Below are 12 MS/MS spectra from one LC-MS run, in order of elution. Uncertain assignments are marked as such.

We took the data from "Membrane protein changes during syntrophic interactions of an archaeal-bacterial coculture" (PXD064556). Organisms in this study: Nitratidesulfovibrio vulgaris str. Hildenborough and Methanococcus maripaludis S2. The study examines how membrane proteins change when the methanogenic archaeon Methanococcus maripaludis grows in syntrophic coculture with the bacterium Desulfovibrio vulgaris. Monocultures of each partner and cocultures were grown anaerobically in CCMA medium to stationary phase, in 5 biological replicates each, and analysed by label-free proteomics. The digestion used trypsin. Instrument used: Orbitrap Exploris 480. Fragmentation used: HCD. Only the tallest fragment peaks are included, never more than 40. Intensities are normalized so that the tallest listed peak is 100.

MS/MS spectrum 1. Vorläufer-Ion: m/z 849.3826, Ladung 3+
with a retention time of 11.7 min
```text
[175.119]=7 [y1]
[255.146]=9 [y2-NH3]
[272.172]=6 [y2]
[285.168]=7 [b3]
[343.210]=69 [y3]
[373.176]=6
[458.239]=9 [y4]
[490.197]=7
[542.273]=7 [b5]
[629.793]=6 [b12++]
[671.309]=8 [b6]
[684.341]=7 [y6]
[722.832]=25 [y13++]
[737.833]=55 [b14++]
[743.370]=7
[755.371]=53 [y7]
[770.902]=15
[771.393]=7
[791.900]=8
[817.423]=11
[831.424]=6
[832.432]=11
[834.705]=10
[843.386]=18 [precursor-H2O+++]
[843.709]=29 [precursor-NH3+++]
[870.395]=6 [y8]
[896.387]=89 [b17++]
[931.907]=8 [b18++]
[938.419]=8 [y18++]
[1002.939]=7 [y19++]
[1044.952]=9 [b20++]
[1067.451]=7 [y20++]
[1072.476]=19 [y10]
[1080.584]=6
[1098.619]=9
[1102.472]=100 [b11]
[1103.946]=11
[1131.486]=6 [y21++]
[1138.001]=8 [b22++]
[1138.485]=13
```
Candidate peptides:
- AGRQEESGTADRTDMADAPEDAPR (prob. 99%)
Mods: none
Elemental formula: C99H160N34O43S
Theoretical neutral mass: 2545.1099 Da
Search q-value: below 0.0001
Source protein: DUF697 domain-containing protein (DVU_2282, Q729R7)
Observed mass: 2545.126 Da
Order not shown by the fragments: A1-R3, S7-D11, T13-D14, M15-A16, P19-E20

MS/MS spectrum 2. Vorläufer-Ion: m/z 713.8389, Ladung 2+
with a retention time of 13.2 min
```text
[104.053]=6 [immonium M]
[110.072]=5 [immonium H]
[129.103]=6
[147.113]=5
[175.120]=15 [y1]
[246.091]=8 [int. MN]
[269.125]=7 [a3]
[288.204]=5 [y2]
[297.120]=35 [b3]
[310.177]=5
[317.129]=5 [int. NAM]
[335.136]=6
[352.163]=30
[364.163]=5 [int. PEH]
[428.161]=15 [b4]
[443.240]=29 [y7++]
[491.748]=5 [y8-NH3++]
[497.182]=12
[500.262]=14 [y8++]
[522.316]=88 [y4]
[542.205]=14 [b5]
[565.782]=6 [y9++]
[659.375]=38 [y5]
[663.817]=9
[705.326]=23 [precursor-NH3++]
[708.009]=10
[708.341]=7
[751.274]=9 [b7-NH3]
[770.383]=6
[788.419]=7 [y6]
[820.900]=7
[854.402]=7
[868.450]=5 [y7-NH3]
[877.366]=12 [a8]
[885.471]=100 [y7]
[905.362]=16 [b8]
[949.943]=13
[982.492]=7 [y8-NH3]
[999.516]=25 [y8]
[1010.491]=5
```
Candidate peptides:
- (pyro)-QNAMNPEHPHIR (prob. 99%)
Mods: cyclisation to pyroglutamate on the N-terminus
Elemental formula: C60H91N21O18S
Theoretical neutral mass: 1425.6572 Da
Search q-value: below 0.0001
Source protein: Pyruvate:ferredoxin oxidoreductase (poR, Q726T1)
Observed mass: 1425.663 Da
Order not shown by the fragments: Q1-A3, P9-H10

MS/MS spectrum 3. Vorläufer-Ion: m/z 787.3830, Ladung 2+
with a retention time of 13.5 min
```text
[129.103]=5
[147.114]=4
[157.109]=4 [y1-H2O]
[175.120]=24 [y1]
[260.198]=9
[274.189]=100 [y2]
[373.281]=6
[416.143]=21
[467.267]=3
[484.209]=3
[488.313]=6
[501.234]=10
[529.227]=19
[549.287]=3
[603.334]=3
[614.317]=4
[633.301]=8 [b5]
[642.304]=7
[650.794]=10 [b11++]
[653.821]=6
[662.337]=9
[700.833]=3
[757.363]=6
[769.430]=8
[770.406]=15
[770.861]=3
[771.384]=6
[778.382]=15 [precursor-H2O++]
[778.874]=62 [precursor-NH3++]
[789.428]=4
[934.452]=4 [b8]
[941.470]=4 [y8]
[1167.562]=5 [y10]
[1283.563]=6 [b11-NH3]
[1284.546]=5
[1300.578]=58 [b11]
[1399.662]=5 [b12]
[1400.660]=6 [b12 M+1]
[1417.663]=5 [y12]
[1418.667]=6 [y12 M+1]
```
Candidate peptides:
- RYSPELGMHNDVR (prob. 99%)
Mods: none
Elemental formula: C66H104N22O21S
Theoretical neutral mass: 1572.7467 Da
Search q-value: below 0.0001
Source protein: Isethionate sulfite-lyase (iseG, Q727N1)
Observed mass: 1572.751 Da
Order not shown by the fragments: Y2-S3, P4-E5, L6-M8, H9-D11

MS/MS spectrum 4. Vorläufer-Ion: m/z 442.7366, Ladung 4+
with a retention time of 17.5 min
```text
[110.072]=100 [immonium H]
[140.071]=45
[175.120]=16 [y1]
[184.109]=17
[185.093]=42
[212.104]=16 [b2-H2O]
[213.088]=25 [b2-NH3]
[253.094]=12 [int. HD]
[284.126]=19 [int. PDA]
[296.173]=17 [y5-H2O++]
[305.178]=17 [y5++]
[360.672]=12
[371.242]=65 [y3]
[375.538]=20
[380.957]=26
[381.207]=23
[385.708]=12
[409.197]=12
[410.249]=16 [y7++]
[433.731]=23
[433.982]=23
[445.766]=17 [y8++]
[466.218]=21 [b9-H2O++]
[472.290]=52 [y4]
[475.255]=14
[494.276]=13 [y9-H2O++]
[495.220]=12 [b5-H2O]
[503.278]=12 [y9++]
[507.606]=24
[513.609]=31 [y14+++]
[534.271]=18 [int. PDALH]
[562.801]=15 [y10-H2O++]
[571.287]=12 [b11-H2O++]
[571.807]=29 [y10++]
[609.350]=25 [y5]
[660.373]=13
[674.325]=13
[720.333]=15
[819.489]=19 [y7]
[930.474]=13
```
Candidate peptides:
- QTPDALHDAPLHTPVR (prob. 99%)
Mods: none
Elemental formula: C77H122N24O24
Theoretical neutral mass: 1766.9064 Da
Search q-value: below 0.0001
Source protein: glycine dehydrogenase (aminomethyl-transferring) (gcvPB, Q72C60)
Observed mass: 1766.917 Da
Order not shown by the fragments: Q1-T2, P3-L6, P10-L11, P14-V15

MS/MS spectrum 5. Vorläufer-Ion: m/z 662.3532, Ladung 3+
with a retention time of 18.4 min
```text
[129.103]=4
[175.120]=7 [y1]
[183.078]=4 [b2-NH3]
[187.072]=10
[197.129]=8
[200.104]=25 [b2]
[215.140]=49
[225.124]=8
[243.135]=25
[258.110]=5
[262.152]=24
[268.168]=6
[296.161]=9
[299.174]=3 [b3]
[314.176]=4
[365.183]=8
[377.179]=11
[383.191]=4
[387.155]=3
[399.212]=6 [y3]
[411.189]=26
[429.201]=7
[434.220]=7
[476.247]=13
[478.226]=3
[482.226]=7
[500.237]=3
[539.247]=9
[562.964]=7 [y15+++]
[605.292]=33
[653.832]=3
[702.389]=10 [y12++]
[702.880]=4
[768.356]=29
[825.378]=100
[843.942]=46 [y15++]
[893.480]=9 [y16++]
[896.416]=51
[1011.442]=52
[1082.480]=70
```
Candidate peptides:
- AQVPADLRDHAAIIDSHR (prob. 90%)
Mods: none
Elemental formula: C84H137N29O27
Theoretical neutral mass: 1984.0239 Da
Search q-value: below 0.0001
Source protein: Phosphoenolpyruvate-protein phosphotransferase (ptsI, Q72DV0)
Observed mass: 1984.038 Da
Order not shown by the fragments: A1-Q2, P4-D6, L7-D15, S16-H17
Probable second peptide in the scan: ELADAGYEVDSR [z=2] - 243.135 is b2; 262.152 is y2; 377.179 is y3; 429.201 is b4; 476.247 is y4; 500.237 is b5; 605.292 is y5; 768.356 is y6; 825.378 is y7; 896.416 is y8; 1011.442 is y9; 1082.480 is y10

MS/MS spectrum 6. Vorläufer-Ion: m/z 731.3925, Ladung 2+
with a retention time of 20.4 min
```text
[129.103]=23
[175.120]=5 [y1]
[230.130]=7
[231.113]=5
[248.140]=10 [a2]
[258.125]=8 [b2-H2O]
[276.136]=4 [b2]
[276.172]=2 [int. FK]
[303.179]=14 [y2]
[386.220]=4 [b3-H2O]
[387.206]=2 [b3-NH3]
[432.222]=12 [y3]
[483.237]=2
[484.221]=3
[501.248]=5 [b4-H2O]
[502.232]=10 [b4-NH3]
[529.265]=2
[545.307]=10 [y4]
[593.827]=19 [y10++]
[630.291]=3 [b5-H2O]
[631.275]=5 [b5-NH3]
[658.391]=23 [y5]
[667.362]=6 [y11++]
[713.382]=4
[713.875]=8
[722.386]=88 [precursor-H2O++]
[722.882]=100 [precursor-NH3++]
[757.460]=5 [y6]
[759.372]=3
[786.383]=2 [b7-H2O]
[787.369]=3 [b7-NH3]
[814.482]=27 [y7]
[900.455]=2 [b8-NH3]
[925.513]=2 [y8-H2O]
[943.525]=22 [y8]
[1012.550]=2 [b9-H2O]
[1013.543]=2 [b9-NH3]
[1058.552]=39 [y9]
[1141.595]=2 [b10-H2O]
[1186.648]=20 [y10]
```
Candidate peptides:
- QFKDEGVLIEQR (prob. 99%)
Mods: none
Elemental formula: C64H104N18O21
Theoretical neutral mass: 1460.7623 Da
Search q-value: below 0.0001
Source protein: biotin carboxylase (DVU_2226, Q729X1)
Observed mass: 1460.770 Da
Order not shown by the fragments: none

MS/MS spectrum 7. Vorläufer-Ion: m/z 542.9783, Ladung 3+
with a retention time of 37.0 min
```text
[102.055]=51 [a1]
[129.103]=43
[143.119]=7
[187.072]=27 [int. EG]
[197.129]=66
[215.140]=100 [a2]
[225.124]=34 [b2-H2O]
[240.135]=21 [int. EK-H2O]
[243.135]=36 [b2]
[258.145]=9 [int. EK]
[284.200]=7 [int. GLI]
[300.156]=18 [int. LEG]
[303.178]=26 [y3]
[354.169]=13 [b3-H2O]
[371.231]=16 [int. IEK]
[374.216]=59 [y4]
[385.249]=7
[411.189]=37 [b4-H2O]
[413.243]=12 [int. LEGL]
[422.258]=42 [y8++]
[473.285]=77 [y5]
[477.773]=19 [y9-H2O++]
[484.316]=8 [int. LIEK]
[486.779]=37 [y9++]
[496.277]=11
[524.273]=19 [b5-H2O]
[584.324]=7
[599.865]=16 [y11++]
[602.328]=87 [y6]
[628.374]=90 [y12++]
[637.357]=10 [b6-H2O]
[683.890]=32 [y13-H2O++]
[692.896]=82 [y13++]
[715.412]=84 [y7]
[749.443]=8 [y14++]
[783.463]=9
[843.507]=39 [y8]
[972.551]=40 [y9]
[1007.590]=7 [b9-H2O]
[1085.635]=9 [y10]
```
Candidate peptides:
- ELEGLIEKLEVAGRA (prob. 99%)
Mods: none
Elemental formula: C71H123N19O24
Theoretical neutral mass: 1625.8988 Da
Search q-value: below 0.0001
Source protein: Methyl-accepting chemotaxis protein (DVU_3082, Q726M4)
Observed mass: 1625.913 Da
Order not shown by the fragments: G13-A15

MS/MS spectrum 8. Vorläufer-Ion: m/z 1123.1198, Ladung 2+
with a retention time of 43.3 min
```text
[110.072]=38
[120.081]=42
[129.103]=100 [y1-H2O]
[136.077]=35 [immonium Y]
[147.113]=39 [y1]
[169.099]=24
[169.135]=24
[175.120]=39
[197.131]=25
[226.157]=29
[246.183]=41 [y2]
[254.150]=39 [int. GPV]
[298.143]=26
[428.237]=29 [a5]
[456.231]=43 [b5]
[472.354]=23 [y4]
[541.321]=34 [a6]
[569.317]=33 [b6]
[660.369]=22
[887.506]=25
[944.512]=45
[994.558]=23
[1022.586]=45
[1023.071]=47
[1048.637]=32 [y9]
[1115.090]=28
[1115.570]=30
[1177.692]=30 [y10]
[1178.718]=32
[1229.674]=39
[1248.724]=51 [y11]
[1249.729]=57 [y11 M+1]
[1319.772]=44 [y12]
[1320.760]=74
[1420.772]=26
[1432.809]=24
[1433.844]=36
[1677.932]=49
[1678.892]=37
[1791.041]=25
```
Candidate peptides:
- AMGPVIDELAAEYEGKVLIVK (prob. 90%)
Mods: none
Elemental formula: C102H169N23O31S
Theoretical neutral mass: 2244.2076 Da
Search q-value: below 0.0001
Source protein: Thioredoxin (trx, Q72B01)
Observed mass: 2244.225 Da
Order not shown by the fragments: A1-V5, D7-L9, Y13-V17

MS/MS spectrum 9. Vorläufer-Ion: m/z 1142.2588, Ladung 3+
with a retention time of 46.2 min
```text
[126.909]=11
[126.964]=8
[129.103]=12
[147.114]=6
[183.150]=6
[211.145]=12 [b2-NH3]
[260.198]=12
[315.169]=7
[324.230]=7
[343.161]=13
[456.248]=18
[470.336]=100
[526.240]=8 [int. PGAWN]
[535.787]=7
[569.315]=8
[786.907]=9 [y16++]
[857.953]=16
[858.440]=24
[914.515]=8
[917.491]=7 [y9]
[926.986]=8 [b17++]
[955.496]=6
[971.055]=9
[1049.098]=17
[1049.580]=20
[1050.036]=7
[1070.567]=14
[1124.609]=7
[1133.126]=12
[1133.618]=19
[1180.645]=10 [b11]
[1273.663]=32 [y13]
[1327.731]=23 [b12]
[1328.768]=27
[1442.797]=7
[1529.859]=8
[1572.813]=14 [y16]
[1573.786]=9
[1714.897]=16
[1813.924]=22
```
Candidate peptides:
- KVDVHNFGLAVFPGAWNPTTPTSAGMALADALR (prob. 60%)
Observed mass: 3423.755 Da

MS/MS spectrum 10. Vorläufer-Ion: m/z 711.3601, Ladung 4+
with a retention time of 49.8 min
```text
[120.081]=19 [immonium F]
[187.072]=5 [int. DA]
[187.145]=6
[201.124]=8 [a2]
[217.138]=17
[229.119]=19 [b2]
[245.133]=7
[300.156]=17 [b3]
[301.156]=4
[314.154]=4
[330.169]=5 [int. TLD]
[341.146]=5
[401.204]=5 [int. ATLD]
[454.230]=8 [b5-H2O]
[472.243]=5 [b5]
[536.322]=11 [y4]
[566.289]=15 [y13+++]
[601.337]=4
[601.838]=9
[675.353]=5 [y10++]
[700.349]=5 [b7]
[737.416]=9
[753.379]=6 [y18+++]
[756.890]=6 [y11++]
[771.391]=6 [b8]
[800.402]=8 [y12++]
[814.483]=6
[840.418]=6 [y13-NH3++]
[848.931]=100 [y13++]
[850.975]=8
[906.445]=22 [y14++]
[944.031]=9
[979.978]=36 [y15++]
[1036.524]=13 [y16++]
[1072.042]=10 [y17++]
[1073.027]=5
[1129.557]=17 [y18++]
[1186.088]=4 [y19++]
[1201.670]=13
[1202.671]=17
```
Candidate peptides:
- IDAATLDALFDPSYYLRHEDTIFR (prob. 99%)
Mods: none
Elemental formula: C130H192N32O40
Theoretical neutral mass: 2841.3974 Da
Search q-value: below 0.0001
Source protein: Adenylosuccinate lyase (purB, Q727B3)
Observed mass: 2841.411 Da
Order not shown by the fragments: I1-D2, A4-T5, Y15-D20, T21-R24

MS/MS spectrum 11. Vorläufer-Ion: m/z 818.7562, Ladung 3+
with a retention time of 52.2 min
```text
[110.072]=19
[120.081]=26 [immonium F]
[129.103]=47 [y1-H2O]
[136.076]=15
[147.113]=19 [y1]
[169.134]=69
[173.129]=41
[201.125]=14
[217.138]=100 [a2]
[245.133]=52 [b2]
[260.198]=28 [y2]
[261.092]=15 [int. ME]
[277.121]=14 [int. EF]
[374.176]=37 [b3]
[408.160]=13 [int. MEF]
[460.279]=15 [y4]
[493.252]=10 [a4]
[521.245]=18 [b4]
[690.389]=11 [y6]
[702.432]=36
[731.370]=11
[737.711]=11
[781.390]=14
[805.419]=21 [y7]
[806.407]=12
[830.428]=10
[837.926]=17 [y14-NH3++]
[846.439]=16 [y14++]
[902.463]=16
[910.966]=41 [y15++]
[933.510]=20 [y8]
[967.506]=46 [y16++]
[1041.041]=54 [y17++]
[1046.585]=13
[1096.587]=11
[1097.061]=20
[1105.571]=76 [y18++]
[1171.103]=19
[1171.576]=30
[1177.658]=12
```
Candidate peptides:
- LMEFIEQEEKMLKDMVAEIK (prob. 99%)
Mods: none
Elemental formula: C108H180N24O34S3
Theoretical neutral mass: 2453.2256 Da
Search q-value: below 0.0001
Observed mass: 2453.247 Da
Order not shown by the fragments: L1-M2, Q7-L12, M15-V16, A17-E18

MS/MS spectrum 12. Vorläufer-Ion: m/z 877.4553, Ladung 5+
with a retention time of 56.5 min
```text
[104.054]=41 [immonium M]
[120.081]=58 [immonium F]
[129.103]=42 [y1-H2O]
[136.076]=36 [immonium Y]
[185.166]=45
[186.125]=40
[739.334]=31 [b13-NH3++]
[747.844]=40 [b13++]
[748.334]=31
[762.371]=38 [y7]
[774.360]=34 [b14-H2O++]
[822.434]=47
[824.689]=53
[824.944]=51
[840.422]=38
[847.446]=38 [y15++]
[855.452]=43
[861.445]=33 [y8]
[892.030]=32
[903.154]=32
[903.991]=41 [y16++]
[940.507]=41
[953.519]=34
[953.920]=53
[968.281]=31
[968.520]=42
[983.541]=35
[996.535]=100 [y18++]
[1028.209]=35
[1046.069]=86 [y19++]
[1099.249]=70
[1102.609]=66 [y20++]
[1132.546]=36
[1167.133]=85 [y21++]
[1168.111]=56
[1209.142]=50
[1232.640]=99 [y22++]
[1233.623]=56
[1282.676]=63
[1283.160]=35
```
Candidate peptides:
- AGDDLNDRFQFNTAIAAVMELVNALYLAKDELVADESGRK (prob. 90%)
Mods: none
Elemental formula: C191H304N52O64S
Theoretical neutral mass: 4382.1853 Da
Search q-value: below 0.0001
Source protein: Leucine--tRNA ligase (leuS, Q72CT7)
Observed mass: 4382.240 Da
Order not shown by the fragments: A1-T13, A14-V18, N23-A24, Y26-L32, A34-K40